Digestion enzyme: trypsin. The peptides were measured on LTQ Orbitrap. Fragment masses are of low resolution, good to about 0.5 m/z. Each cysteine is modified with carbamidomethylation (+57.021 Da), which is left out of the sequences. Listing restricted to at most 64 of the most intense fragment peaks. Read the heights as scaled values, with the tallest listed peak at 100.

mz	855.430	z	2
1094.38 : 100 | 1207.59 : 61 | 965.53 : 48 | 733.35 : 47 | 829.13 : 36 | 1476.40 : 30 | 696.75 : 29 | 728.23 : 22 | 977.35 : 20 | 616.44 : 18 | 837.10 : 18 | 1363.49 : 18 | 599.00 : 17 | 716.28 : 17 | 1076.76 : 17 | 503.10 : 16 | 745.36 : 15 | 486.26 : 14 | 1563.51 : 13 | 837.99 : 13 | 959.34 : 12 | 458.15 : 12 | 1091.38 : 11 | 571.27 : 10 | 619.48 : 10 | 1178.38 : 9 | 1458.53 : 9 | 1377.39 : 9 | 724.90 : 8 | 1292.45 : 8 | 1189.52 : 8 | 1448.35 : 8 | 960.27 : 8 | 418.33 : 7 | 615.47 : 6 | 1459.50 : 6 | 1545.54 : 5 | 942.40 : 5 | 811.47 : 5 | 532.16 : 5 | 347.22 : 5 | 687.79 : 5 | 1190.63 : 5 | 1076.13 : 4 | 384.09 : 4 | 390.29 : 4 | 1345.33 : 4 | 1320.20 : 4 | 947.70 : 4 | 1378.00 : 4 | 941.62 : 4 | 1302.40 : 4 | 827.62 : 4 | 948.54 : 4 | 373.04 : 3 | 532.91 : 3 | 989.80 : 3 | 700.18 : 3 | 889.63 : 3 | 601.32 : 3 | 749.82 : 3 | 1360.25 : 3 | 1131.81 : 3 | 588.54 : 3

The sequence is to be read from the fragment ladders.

Precursor m/z = 855.430, charge = 2+, neutral mass = 1708.845 Da.

y series, C-terminal end first, starting from the mass of water plus a proton (19.018):
y? 347.22: +328.20 = residues left unassigned
y? 418.33: +71.11 = A
y? 532.16: +113.83 = N
y? 619.48: +87.32 = S
y? 733.35: +113.87 = N
y? 965.53: +232.18 = a gap (could be M + T, in either order)
y? 1094.38: +128.85 = E
y? 1207.59: +113.21 = L/I
y? 1377.39: +169.80 = a gap (could be A + V, or G + L/I, in either order)
Delta mass, final y ion to intact peptide (MH+): 332.46 = residues left unassigned

b fragments, read from the N-terminus, starting with one proton (1.007):
b? 390.29: +389.28 = residues left unassigned
b? 503.10: +112.81 = L/I
b? 616.44: +113.34 = L/I
b? 745.36: +128.92 = E
b? 977.35: +231.99 = a gap (could be M + T, in either order)
b? 1091.38: +114.03 = N
b? 1178.38: +87.00 = S
b? 1292.45: +114.07 = N
b? 1363.49: +71.04 = A
b? 1476.40: +112.91 = L/I
b? 1563.51: +87.11 = S
From the last b ion to the whole peptide (MH+ - H2O): 128.33 = K/Q

b 390.29 plus y 1377.39 differs from the neutral mass plus two protons by 56.82 = G

From these steps alone: <gap 332.46>GLLE<gap 231.99>NSNALS(K/Q). L = Leu or Ile.

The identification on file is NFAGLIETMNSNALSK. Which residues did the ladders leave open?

332.46: NFA, 332.148 by calculation
231.99: TM, 232.088 by calculation
Calculated mass 1708.845 Da; observed 1708.845 Da.

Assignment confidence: 99%
Interpreted peaks: 347.22 y3; 373.04 b4-NH3; 390.29 b4; 418.33 y4; 486.26 b5-NH3; 503.10 b5; 532.16 y5; 599.00 b6-NH3; 601.32 y6-H2O; 616.44 b6; 619.48 y6; 724.90 y14^2+; 728.23 b7-NH3; 733.35 y7; 745.36 b7; 959.34 b9-H2O; 965.53 y9; 977.35 b9; 1091.38 b10; 1094.38 y10; 1178.38 b11; 1189.52 y11-H2O; 1190.63 y11-H2O isotope; 1207.59 y11; 1292.45 b12; 1363.49 b13; 1377.39 y13; 1458.53 b14-H2O; 1476.40 b14; 1545.54 b15-H2O; 1563.51 b15